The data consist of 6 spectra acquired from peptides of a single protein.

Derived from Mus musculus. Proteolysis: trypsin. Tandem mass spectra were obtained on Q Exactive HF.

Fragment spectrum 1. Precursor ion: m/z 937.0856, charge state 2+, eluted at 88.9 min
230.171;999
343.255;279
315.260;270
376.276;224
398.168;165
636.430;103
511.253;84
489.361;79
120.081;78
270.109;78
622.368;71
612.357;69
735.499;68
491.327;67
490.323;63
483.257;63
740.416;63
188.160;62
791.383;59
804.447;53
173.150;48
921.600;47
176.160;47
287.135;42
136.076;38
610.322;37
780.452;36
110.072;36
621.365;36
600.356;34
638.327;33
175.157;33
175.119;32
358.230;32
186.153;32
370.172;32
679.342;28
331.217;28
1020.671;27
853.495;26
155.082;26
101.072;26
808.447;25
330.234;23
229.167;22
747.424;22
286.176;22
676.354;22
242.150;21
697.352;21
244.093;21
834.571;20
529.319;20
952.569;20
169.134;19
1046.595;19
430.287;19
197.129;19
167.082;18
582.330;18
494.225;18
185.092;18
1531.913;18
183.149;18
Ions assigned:
m/z 376.276: y1
m/z 489.361: y2
m/z 636.430: y3
m/z 735.499: y4
m/z 834.571: y5
m/z 921.600: y6
m/z 1020.671: y7
m/z 343.255: b1
m/z 612.357: b4
m/z 740.416: b5
m/z 853.495: b6
m/z 952.569: b7
m/z 315.260: a1
m/z 270.109: internal PGD
m/z 286.176: internal VSV
m/z 398.168: internal PGDQ
m/z 511.253: internal PGDQI
m/z 610.322: internal PGDQIV
m/z 101.072: immonium Q
m/z 120.081: immonium F
m/z 230.171: whole tag
Assignment: (+229.16)-IPGDQIVSVVFIK(+229.16)
Match probability: 0.99
Probable co-eluting peptide: (+229.16)-ELGAFGLQVPSELGGLGLSNTQYAR, charge 3, m/z 936.17; its peaks: y1 175.119, b3 529.319, b4 600.356, y5 638.327, b5 747.424, b6 804.447

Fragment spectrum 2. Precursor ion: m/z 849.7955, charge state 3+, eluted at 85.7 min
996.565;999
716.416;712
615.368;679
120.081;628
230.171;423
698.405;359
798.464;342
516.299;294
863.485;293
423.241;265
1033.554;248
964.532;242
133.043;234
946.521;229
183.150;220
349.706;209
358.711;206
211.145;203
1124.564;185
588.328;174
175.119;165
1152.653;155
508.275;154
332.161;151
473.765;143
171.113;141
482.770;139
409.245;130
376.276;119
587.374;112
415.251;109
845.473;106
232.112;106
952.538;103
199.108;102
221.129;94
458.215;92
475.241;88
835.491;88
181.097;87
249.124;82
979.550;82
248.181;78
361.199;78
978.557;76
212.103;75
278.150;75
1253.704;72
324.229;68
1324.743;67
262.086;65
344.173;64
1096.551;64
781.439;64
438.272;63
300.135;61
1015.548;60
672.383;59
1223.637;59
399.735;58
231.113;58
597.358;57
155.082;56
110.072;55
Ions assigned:
m/z 175.119: y1
m/z 361.199: y2
m/z 475.241: y3
m/z 588.328: y4
m/z 798.464: y6
m/z 399.735: y6^2
m/z 996.565: y8
m/z 1152.653: y10
m/z 1253.704: y11
m/z 1324.743: y12
m/z 415.251: b2
m/z 516.299: b3
m/z 615.368: b4
m/z 716.416: b5
m/z 863.485: b6
m/z 964.532: b7
m/z 1124.564: b8
m/z 1223.637: b9
m/z 344.173: y2-NH3
m/z 458.215: y3-NH3
m/z 781.439: y6-NH3
m/z 978.557: y8-H2O
m/z 597.358: b4-H2O
m/z 698.405: b5-H2O
m/z 845.473: b6-H2O
m/z 946.521: b7-H2O
m/z 587.374: a4
m/z 835.491: a6
m/z 171.113: internal VA
m/z 181.097: internal PT-H2O
m/z 183.150: internal PI-CO
m/z 199.108: internal PT
m/z 211.145: internal PI
m/z 221.129: internal TF-CO
m/z 231.113: internal TF-H2O
m/z 249.124: internal TF
m/z 262.086: internal TC(+57.02)
m/z 324.229: internal PII
m/z 409.245: internal PTPI
m/z 438.272: internal PIIN
m/z 120.081: immonium F
m/z 133.043: immonium C(cam)
m/z 230.171: whole tag
Assignment: (+229.16)-GQTVTFTC(+57.02)VATGVPTPIINWR
Match probability: 0.99

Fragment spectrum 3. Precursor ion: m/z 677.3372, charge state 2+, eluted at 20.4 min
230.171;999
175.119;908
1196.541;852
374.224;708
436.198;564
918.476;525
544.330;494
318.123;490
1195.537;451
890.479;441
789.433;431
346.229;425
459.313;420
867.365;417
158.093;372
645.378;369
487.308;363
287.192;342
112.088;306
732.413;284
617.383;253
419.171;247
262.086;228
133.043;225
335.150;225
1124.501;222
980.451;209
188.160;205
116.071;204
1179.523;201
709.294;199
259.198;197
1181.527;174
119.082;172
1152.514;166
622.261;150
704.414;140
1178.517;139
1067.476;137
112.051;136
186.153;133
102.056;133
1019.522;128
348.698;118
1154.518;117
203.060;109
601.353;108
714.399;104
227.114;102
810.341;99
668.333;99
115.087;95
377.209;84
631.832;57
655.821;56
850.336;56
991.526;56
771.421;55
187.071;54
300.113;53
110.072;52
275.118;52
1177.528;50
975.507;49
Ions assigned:
m/z 175.119: y1
m/z 335.150: y2
m/z 436.198: y3
m/z 622.261: y5
m/z 709.294: y6
m/z 810.341: y7
m/z 867.365: y8
m/z 980.451: y9
m/z 1067.476: y10
m/z 287.192: b1
m/z 374.224: b2
m/z 487.308: b3
m/z 544.330: b4
m/z 645.378: b5
m/z 732.413: b6
m/z 789.433: b7
m/z 918.476: b8
m/z 1019.522: b9
m/z 158.093: y1-NH3
m/z 318.123: y2-NH3
m/z 419.171: y3-NH3
m/z 850.336: y8-NH3
m/z 714.399: b6-H2O
m/z 771.421: b7-H2O
m/z 259.198: a1
m/z 346.229: a2
m/z 459.313: a3
m/z 617.383: a5
m/z 704.414: a6
m/z 890.479: a8
m/z 991.526: a9
m/z 668.333: prec-H2O^2
m/z 187.071: internal GE
m/z 262.086: internal TC(+57.02)
m/z 102.056: immonium E
m/z 112.088: immonium R-NH3
m/z 133.043: immonium C(cam)
m/z 230.171: whole tag
Assignment: (+229.16)-GSLGTSGETC(+57.02)R
Match probability: 0.99

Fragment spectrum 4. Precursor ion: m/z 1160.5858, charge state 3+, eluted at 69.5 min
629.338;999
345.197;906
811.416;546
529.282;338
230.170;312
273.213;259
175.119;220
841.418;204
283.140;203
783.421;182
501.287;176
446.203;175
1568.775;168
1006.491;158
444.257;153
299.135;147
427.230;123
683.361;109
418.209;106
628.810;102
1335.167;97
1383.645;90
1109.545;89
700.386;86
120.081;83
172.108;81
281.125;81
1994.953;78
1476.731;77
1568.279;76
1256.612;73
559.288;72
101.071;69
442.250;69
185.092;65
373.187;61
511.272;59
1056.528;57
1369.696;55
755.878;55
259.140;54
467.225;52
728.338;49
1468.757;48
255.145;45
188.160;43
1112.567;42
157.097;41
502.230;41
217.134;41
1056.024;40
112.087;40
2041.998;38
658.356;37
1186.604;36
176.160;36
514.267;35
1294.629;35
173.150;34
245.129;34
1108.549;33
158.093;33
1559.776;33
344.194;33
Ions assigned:
m/z 175.119: y1
m/z 444.257: y4
m/z 629.338: y6
m/z 841.418: y8
m/z 755.878: y13^2
m/z 1006.491: y17^2
m/z 1056.024: y18^2
m/z 1112.567: y19^2
m/z 1335.167: y23^2
m/z 1568.279: y28^2
m/z 345.197: b1
m/z 442.250: b2
m/z 529.282: b3
m/z 683.361: b5
m/z 811.416: b6
m/z 1109.545: b9
m/z 1256.612: b10
m/z 1369.696: b11
m/z 1468.757: b12
m/z 158.093: y1-NH3
m/z 259.140: y2-NH3
m/z 427.230: y4-NH3
m/z 1108.549: y10-NH3
m/z 1294.629: y11-NH3
m/z 1994.953: y17-NH3
m/z 511.272: b3-H2O
m/z 501.287: a3
m/z 783.421: a6
m/z 157.097: internal PS-CO
m/z 185.092: internal PS
m/z 217.134: internal PF-CO
m/z 245.129: internal PF
m/z 281.125: internal PSN-H2O
m/z 283.140: internal PGQ
m/z 299.135: internal PSN
m/z 373.187: internal PFQ
m/z 446.203: internal PSNF
m/z 467.225: internal PSPGQ
m/z 502.230: internal PFQE
m/z 559.288: internal PSNFI
m/z 658.356: internal PSNFIV
m/z 101.071: immonium Q
m/z 112.087: immonium R-NH3
m/z 120.081: immonium F
m/z 230.170: whole tag
m/z 1056.528: y18^2 isotope
m/z 1568.775: y28^2 isotope
Assignment: (+229.16)-DPSPGQPSNFIVPFQEQAWQRPDGQPATR
Match probability: 0.99

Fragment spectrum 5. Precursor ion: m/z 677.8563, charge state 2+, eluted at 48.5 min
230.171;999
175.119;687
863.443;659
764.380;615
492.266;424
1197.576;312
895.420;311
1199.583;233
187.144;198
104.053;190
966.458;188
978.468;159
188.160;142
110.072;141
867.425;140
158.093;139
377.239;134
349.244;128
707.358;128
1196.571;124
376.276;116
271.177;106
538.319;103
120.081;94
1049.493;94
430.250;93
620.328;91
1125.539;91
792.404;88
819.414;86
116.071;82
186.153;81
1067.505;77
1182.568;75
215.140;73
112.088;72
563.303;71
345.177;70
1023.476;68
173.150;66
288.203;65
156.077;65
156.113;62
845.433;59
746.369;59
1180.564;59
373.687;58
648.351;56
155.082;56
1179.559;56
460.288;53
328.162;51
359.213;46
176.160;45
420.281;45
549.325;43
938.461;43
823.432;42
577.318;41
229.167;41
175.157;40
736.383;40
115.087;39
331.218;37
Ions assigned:
m/z 175.119: y1
m/z 288.203: y2
m/z 460.288: y4
m/z 648.351: y6
m/z 792.404: y8
m/z 863.443: y9
m/z 978.468: y10
m/z 377.239: b1
m/z 492.266: b2
m/z 563.303: b3
m/z 620.328: b4
m/z 707.358: b5
m/z 764.380: b6
m/z 895.420: b7
m/z 966.458: b8
m/z 1067.505: b9
m/z 158.093: y1-NH3
m/z 271.177: y2-NH3
m/z 845.433: y9-H2O
m/z 746.369: b6-H2O
m/z 1049.493: b9-H2O
m/z 349.244: a1
m/z 736.383: a6
m/z 867.425: a7
m/z 938.461: a8
m/z 187.144: internal TI-CO
m/z 215.140: internal TI
m/z 104.053: immonium M
m/z 112.088: immonium R-NH3
m/z 120.081: immonium F
m/z 230.171: whole tag
Assignment: (+229.16)-FDAGSGMATIR
Match probability: 0.99

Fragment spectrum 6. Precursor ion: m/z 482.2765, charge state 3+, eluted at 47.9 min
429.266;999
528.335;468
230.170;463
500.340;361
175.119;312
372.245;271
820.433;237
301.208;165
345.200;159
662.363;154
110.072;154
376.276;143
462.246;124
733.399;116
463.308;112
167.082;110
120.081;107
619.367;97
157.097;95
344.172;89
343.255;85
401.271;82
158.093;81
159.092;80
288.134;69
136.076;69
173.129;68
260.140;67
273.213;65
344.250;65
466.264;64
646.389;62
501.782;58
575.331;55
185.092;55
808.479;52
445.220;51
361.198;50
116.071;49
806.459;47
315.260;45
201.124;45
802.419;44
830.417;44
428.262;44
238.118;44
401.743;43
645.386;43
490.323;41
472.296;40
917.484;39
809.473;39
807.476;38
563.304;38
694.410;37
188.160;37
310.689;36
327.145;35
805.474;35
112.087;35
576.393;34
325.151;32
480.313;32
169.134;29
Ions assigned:
m/z 175.119: y1
m/z 361.198: y2
m/z 462.246: y3
m/z 575.331: y4
m/z 662.363: y5
m/z 733.399: y6
m/z 820.433: y7
m/z 917.484: y8
m/z 301.208: b1
m/z 372.245: b2
m/z 429.266: b3
m/z 528.335: b4
m/z 158.093: y1-NH3
m/z 344.172: y2-NH3
m/z 445.220: y3-NH3
m/z 802.419: y7-H2O
m/z 694.410: b6-H2O
m/z 273.213: a1
m/z 344.250: a2
m/z 401.271: a3
m/z 500.340: a4
m/z 157.097: internal GV
m/z 167.082: internal PS-H2O
m/z 173.129: internal SI-CO
m/z 185.092: internal PS
m/z 201.124: internal SI
m/z 260.140: internal TW-CO
m/z 288.134: internal TW
m/z 112.087: immonium R-NH3
m/z 159.092: immonium W
m/z 230.170: whole tag
Assignment: (+229.16)-AAGVPSASITWR
Match probability: 0.99

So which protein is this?
Basement membrane-specific heparan sulfate proteoglycan core protein (Hspg2, Q05793).